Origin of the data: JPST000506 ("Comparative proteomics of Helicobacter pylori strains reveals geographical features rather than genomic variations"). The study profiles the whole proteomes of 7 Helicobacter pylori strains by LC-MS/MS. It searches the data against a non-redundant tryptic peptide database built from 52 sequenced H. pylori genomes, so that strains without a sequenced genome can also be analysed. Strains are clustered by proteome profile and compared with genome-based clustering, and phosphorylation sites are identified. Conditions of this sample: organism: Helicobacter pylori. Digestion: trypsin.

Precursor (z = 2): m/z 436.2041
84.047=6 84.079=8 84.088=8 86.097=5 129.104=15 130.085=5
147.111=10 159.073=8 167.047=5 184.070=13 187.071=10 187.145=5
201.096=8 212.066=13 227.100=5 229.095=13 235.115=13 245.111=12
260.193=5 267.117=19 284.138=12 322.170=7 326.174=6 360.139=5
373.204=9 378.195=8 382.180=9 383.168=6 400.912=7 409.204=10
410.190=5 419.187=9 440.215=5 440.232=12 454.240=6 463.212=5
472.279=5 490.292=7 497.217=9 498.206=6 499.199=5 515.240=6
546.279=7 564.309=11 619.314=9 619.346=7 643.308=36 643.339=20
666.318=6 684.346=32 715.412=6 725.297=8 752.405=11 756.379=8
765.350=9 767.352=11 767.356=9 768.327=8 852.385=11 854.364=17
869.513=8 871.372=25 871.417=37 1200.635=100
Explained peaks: 147.11 -> y1+; 409.20 -> y3+; 643.31 -> y5+; 322.17 -> y5++; 229.10 -> b2+; 463.21 -> b4+; 725.30 -> b6+; 130.09 -> y1-NH3+; 245.11 -> y2-NH3+; 212.07 -> b2-NH3+; 201.10 -> a2+; 84.08 -> immonium K-NH3
Best hit: NNPHFDK [0.40] or none of these [0.60]
Neutral mass: 870.394 Da